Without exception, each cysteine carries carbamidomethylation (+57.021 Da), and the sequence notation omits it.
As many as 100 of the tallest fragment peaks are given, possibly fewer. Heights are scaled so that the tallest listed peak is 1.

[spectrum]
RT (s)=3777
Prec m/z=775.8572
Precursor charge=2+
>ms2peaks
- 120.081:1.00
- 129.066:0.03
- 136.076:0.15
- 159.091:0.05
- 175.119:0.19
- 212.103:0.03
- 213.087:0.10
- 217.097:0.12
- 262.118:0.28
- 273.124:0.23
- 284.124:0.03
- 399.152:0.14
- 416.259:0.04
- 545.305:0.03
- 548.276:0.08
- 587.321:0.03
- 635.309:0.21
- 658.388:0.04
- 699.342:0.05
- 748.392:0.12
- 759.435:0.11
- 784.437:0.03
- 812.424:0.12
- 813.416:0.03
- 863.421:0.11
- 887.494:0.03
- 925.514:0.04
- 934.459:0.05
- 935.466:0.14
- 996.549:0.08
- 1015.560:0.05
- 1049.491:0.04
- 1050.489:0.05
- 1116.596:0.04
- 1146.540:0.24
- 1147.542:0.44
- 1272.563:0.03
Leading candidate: [Acetyl]-TFNPDADISGNTTR
ID confidence: 0.80
Other candidates: [Acetyl]-TFNPDADLSGNTTR [0.15]
Leucine and isoleucine cannot be told apart here.
Observed mass: 1549.700 Da
Marked peaks under the best match: 175.12 -> y1+; 548.28 -> y5+; 635.31 -> y6+; 748.39 -> y7+; 863.42 -> y8+; 934.46 -> y9+; 1049.49 -> y10+; 1146.54 -> y11+; 273.12 -> b2-H2O+; 212.10 -> NP internal; 213.09 -> PD internal; 262.12 -> FN internal; 284.12 -> PDA internal; 399.15 -> PDAD internal; 120.08 -> imm(F)
Probably mixed in: RPTDTQILAVDTGAQTIELQR, 3+, precursor 776.08. Ions: 416.26 -> y3+; 545.31 -> y4+; 658.39 -> y5+; 699.34 -> b6+; 759.44 -> y6+; 812.42 -> b7+; 887.49 -> y7+; 925.51 -> b8+; 996.55 -> b9+; 1116.60 -> y10+

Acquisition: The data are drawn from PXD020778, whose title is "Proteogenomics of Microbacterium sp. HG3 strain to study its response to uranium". The sample originates from Microbacterium sp. enzyme=trypsin. Acquired on Q Exactive HF.